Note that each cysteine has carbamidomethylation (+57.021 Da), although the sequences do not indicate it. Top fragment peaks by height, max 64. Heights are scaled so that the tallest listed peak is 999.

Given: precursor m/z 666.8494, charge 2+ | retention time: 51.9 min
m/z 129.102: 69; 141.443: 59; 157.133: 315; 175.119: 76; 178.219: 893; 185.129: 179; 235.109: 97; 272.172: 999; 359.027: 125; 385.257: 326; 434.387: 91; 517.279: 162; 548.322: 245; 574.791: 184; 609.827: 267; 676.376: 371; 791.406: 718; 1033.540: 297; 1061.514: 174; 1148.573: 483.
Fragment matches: {"y1 +R": 175.119, "y2 +P": 272.172, "y3 +L": 385.257, "y4 +Y": 548.322, "y5 +Q": 676.376, "y6 +D": 791.406, "y7 +K(gg)": 1033.540, "y7++": 517.279, "y8 +D": 1148.573, "y8++": 574.791, "b2 +AL": 185.129, "b8": 1061.514, "a2": 157.133}
Interpretation: ALDK(gg)DQYLPR
Confidence in the match: 99%
Calculated mass: 1331.6834 Da
Bond coverage: 8 of 9
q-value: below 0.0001
Protein match: E3 ubiquitin-protein ligase RNF213 (RNF213, Q63HN8)
Species: Homo sapiens
Observed mass: 1331.684 Da

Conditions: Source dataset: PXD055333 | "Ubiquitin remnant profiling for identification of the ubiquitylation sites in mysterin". The sample was prepared from Homo sapiens. Proteolytic enzyme: trypsin. Note that the data were acquired on Orbitrap Fusion Lumos with HCD fragmentation.